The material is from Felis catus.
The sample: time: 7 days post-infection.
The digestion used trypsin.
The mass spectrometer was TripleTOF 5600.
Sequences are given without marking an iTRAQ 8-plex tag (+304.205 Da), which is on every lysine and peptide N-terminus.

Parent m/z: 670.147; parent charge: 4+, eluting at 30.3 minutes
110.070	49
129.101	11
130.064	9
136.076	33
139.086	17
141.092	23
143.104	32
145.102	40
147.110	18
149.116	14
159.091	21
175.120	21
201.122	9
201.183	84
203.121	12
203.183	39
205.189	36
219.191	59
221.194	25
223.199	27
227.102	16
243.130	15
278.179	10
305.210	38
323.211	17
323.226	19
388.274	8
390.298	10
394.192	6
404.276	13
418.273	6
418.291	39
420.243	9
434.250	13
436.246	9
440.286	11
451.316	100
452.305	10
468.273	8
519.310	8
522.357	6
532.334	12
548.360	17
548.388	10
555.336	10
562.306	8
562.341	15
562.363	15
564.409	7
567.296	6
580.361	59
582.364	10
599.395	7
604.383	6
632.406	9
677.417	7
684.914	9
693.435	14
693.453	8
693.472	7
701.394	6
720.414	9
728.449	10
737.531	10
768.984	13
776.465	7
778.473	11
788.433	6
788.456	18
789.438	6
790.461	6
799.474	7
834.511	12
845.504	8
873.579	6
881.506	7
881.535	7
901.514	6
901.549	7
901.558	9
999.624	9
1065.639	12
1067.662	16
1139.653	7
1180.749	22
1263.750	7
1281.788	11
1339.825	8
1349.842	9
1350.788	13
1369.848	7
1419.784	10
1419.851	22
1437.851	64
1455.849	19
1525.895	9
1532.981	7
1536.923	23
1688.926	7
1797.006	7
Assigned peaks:
y(1) +K	451.32
y(2) +E	580.36
y(3) +L	693.45
y(5) +ST	881.54
b(4)	1067.66
b(5) +L	1180.75
b(6) +T	1281.79
b(7)^2+ +S	684.91
b(8) +S	1455.85
b(8)^2+	728.45
b(10)^2+ +VL	834.51
y(2)-18	562.34
b(5)-17^2+	582.36
b(6)-18^2+	632.41
b(8)-18	1437.85
b(9)-18	1536.92
cleaved tag	305.21
Top candidate: KTTQLTSSVLESTLEK - 99%
Elemental formula: C96[13C]21H205N28[15N]3O38
Theoretical neutral mass: 2676.5677 Da
Intensity explained: 26%
Protein match: PROP1-like PPR domain-containing protein (LRPPRC, A0ABI7XU63)
Organism: Felis catus